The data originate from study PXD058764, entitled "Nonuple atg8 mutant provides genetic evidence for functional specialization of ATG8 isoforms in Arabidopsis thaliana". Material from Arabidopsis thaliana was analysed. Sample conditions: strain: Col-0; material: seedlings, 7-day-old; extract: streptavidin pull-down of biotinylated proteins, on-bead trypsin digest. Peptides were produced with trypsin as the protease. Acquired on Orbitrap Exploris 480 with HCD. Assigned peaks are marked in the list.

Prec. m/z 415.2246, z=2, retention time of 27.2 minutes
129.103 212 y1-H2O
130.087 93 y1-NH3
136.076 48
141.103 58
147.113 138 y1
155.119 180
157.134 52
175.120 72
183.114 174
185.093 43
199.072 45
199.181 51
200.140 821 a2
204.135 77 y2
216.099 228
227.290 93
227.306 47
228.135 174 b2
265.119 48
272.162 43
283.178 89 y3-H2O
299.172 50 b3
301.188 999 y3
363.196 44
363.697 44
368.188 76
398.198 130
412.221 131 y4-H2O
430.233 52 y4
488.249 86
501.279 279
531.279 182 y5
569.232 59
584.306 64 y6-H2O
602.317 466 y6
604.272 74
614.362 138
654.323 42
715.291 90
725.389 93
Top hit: NLATEPGK - 0.99
Modifications: none
Calculated mass: 828.4341 Da
Bond coverage: 6 of 7
Neutral mass: 828.435 Da